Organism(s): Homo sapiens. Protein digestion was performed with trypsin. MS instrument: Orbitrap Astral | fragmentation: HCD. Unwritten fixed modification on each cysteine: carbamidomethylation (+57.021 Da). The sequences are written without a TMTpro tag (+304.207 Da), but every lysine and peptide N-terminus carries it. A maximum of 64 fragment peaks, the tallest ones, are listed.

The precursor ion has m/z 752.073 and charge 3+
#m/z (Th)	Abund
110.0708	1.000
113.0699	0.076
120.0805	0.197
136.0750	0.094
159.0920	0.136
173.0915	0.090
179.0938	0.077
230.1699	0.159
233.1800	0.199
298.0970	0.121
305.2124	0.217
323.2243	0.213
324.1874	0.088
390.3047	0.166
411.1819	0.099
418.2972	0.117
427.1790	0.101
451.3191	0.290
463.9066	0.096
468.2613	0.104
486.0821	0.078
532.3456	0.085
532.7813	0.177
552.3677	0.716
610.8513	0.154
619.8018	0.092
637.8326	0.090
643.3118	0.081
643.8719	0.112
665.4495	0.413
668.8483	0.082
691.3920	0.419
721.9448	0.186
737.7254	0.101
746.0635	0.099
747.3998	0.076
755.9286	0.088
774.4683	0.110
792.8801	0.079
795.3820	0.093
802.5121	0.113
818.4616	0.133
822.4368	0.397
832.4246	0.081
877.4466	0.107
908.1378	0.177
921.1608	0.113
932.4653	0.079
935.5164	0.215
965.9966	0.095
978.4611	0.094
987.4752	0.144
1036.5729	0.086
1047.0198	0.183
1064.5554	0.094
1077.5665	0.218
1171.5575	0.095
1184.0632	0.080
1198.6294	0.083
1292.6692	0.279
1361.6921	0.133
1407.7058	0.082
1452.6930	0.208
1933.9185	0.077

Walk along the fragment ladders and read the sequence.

A neutral mass of 2253.197 Da follows from the precursor at m/z 752.073 with charge 3+.

y ions, from the C-terminus, starting at water plus a proton (19.018):
y1 451.3191: +432.3013 = K(+304.21)
y2 552.3677: +101.0486 = T
y3 665.4495: +113.0818 = L/I
y4 802.5121: +137.0626 = H
y6 1077.5665: +275.0544 = maybe C(+57.02) + D; order not shown
End of the y ladder to MH+: 1176.64 = a gap, not read here

b series, read from the N-terminus, starting from a proton (1.007):
b1 418.2972: +417.2899 = L/I with the terminal +304.21
b(n) 691.3920: +273.0948 = maybe C(+57.02) + L/I, or S + W; order not shown
b(n) 822.4368: +131.0448 = M
b(n) 935.5164: +113.0796 = L/I
b(n) 1064.5554: +129.0390 = E
b(n) 1292.6692: +228.1138 = maybe D + L/I, or E + V; order not shown
b(n) 1452.6930: +160.0238 = C(+57.02)

Joining the ladders at b 1064.5554 and y 1077.5665: 113.09 = L/I
Joining the ladders at b 1292.6692 and y 1077.5665: 115.02 = D

So far the sequence reads L[gap 273.0948]MLELDCHLTK, with masses in place of the unread parts. I and L are not distinguished.

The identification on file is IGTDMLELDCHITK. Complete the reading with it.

273.0948: GTD, 273.096 by calculation
Calculated mass 2253.199 Da; observed 2253.197 Da.

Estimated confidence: confident
Fragment matches: 110.0708 [imm(H)]; 298.0970 [internal CH]; 305.2124 [whole tag]; 390.3047 [a1]; 411.1819 [internal CHI]; 418.2972 [b1]; 451.3191 [y1]; 552.3677 [y2]; 665.4495 [y3]; 691.3920 [b4]; 746.0635 [p-H2O³⁺]; 795.3820 [b11²⁺]; 802.5121 [y4]; 822.4368 [b5]; 935.5164 [b6]; 1064.5554 [b7]; 1077.5665 [y6]; 1292.6692 [b9]; 1452.6930 [b10]